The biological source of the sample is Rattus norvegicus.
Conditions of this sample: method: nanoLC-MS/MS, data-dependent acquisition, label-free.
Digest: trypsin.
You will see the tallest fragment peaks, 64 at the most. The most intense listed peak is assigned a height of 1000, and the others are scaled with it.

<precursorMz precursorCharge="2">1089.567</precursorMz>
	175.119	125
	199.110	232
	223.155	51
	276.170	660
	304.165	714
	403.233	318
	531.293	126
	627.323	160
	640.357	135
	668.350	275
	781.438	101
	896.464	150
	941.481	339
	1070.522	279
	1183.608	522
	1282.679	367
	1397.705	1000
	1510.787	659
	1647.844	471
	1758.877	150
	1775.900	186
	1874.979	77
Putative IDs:
#1 [+57.0215]-VFVQHIDVLENSLGFTFR (prob. 75%)
Measured neutral mass: 2177.119 Da
Matched peaks:
m/z 175.119: y1
m/z 276.170: a2
m/z 304.165: b2
m/z 403.233: b3
m/z 531.293: b4
m/z 627.323: y5
m/z 640.357: a5
m/z 668.350: b5
m/z 781.438: b6
m/z 896.464: b7
m/z 941.481: y8
m/z 1070.522: y9
m/z 1183.608: y10
m/z 1282.679: y11
m/z 1397.705: y12
m/z 1510.787: y13
m/z 1647.844: y14
m/z 1758.877: y15-NH3
m/z 1775.900: y15
m/z 1874.979: y16